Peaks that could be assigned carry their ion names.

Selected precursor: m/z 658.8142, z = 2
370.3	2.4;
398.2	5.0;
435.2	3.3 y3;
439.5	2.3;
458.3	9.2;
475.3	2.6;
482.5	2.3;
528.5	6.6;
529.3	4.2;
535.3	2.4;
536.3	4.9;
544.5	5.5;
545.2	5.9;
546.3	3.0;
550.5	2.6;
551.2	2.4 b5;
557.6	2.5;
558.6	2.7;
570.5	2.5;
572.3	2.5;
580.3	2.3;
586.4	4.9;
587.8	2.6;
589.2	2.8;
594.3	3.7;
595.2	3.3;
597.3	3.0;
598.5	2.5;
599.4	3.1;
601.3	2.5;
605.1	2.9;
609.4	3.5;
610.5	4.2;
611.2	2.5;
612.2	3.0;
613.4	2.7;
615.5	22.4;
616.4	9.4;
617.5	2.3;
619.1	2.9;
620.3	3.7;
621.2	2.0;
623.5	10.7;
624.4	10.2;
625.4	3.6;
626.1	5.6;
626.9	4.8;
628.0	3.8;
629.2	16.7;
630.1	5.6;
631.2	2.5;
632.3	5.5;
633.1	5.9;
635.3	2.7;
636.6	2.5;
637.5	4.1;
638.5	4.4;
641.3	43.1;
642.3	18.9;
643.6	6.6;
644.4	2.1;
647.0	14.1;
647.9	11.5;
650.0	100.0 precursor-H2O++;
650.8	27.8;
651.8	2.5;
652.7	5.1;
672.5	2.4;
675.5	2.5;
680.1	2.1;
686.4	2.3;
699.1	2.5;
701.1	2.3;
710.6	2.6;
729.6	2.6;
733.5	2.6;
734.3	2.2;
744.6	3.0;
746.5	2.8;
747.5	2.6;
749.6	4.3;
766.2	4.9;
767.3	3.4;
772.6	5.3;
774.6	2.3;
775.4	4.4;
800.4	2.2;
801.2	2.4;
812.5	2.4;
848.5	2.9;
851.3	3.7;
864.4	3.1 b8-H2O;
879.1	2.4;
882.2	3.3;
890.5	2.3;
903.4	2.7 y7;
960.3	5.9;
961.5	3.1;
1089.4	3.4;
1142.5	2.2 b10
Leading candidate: EVQGHESDLFR (0.99)
Modified residues: none | Calculated mass: 1315.6157 Da | Intensity explained: 19% | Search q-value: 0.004 | Order not fixed by the main ion series: E1-G4, E6-D8, L9-F10

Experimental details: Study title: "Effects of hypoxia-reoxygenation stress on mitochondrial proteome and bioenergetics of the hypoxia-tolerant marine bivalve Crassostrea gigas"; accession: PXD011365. The sample originates from Magallana gigas. Protein digestion was performed with trypsin. Expect fragment mass errors of up to 0.5 m/z.